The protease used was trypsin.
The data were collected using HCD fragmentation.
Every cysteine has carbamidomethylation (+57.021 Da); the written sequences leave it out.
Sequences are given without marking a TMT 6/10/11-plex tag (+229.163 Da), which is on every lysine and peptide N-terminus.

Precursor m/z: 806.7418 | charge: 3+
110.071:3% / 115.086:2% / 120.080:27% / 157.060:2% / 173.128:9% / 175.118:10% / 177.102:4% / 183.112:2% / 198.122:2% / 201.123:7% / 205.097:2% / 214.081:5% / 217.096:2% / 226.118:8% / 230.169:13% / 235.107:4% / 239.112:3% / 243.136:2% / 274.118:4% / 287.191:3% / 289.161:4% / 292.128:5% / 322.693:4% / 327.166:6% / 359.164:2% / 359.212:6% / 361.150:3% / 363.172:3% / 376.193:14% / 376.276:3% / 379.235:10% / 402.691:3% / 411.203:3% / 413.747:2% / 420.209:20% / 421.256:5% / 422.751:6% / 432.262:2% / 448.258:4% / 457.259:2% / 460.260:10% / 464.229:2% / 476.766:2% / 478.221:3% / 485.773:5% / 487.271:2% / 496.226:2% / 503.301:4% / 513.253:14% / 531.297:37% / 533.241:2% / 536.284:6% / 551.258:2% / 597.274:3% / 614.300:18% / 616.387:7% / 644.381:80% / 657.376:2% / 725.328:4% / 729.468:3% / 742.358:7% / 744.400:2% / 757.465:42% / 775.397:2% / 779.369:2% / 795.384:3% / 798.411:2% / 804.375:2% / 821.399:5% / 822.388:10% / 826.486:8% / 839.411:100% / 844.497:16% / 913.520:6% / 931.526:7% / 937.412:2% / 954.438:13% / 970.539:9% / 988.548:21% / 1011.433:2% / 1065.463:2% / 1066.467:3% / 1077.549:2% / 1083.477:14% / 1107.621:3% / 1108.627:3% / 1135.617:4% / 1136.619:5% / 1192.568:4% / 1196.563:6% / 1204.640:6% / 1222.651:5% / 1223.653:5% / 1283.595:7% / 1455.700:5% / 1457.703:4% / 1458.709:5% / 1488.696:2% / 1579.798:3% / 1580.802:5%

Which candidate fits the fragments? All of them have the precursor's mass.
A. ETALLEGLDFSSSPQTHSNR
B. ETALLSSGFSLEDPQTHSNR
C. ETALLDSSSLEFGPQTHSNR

Chosen: B (ETALLSSGFSLEDPQTHSNR). Totals of matched b and y ions: 14 for A, 23 for B and 14 for C.

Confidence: 0.99
Peak identities:
mz,ion
110.071,imm. H
120.080,imm. F
173.128,int LS-CO
175.118,y1
177.102,int GF-CO
183.112,int LS-H2O
198.122,int PQ-CO
201.123,int LS
205.097,int GF
217.096,int FS-H2O
226.118,int PQ
230.169,intact tag
235.107,int FS
239.112,int TH
243.136,int LE
274.118,int SGF-H2O
289.161,y2
292.128,int SGF
327.166,int PQT
359.164,y3-NH3
359.212,b1
363.172,y6-NH3^2
376.193,y3
411.203,y7-H2O^2
420.209,y7^2
432.262,a2
460.260,b2
496.226,y4-NH3
503.301,a3
513.253,y4
531.297,b3
533.241,y9-H2O^2
551.258,int PQTHS
597.274,y5-NH3
614.300,y5
616.387,a4
644.381,b4
725.328,y6-NH3
729.468,a5
742.358,y6
757.465,b5
821.399,y7-H2O
822.388,y7-NH3
826.486,b6-H2O
839.411,y7
844.497,b6
913.520,b7-H2O
931.526,b7
937.412,y8-NH3
954.438,y8
970.539,b8-H2O
988.548,b8
1065.463,y9-H2O
1083.477,y9
1107.621,a9
1108.627,a9 M+1
1135.617,b9
1136.619,b9 M+1
1196.563,y10
1204.640,b10-H2O
1222.651,b10
1223.653,b10 M+1
1283.595,y11
1579.798,b13
1580.802,b13 M+1